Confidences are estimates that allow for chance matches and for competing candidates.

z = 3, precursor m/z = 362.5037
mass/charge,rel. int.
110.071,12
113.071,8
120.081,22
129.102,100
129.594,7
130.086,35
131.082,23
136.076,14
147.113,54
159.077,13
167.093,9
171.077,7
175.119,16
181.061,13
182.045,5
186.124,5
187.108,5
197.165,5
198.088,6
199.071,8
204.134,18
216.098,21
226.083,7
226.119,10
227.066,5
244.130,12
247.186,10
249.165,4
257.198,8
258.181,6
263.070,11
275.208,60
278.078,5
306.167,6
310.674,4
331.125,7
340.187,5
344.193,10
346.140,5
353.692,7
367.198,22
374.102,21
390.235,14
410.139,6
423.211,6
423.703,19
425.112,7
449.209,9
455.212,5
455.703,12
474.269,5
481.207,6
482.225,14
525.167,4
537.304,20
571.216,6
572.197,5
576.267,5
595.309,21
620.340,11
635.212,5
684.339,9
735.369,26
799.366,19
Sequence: ASQDM[Oxidation]FDKK
Match confidence: 0.99
Formula: C45H72N12O17S
Precursor mass error: +3.1 ppm
Intensity explained: 54%
Cleavages seen: 7 of 8
Precursor neutral mass: 1084.489 Da
Order not shown by the fragments: A1-S2
Peak assignments: 120.08 (imm. F), 129.10 (y1-H2O+), 129.59 (y2-NH3++), 130.09 (y1-NH3+), 131.08 (a2+), 147.11 (y1+), 159.08 (b2+), 187.11 (y3-NH3++), 257.20 (y2-H2O+), 258.18 (y2-NH3+), 275.21 (y2+), 331.13 (internal SQD), 390.24 (y3+), 410.14 (internal DM[Oxidation]F), 455.21 (y7-H2O++), 455.70 (y7-NH3++), 525.17 (internal DM[Oxidation]FD), 537.30 (y4+), 620.34 (y5-CH4SO+), 684.34 (y5+), 735.37 (y6-CH4SO+), 799.37 (y6+)

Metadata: The sample comes from Homo sapiens. Conditions of this sample: clinical group: histologically normal; time: adult; material: liver; extract: SDS-PAGE gel protein fractionation; method: gel fractionation, LTQ Orbitrap Elite; fraction: 12. The digesting enzyme was trypsin. Tandem mass spectra were obtained by HCD.